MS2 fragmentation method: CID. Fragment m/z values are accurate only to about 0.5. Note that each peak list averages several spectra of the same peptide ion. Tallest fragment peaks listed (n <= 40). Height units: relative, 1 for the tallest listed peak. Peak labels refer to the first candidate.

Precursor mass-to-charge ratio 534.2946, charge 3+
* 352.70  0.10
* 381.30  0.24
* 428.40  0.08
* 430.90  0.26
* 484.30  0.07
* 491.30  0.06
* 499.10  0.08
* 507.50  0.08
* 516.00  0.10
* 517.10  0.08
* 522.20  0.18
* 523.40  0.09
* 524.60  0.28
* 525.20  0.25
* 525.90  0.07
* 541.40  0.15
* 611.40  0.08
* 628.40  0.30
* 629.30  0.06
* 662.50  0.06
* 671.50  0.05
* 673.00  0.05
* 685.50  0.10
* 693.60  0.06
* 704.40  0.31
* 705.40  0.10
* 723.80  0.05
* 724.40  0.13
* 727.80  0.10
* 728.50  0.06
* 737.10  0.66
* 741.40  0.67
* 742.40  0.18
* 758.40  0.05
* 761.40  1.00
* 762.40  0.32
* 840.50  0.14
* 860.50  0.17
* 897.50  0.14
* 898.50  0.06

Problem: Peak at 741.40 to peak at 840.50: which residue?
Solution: Here the gap is 99.10, a match for valine (V) with its residue mass of 99.07.

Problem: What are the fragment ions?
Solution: y4 at 484.30, y5 at 541.40, y6 at 704.40, y6^2 at 352.70, y7 at 761.40, y7^2 at 381.30, y8 at 860.50, y8^2 at 430.90, y12^2 at 673.00, y14^2 at 737.10, b6 at 628.40, b7 at 741.40, b8 at 840.50, b9 at 897.50, b13^2 at 671.50, b6-17 at 611.40, b7-17 at 724.40, b13-18^2 at 662.50, b14^2 or y14-18^2 at 727.80, b6 iso1 at 629.30, y6 iso1 at 705.40, b7 iso1 at 742.40, y7 iso1 at 762.40, b9 iso1 at 898.50

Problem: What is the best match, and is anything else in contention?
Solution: KGAEIEIVGYGSHLK, 99%

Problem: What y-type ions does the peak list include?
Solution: y4, y5, y6, y7, y8, y12 and y14.

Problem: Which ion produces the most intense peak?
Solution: At m/z 761.40 the ion is y7, which denotes the last 7 residues (GYGSHLK), charge 1+.

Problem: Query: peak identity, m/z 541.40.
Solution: The peak at m/z 541.40 is y5: the last 5 residues (GSHLK), charge 1+.

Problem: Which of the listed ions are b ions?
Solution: b6, b7, b8, b9 and b13.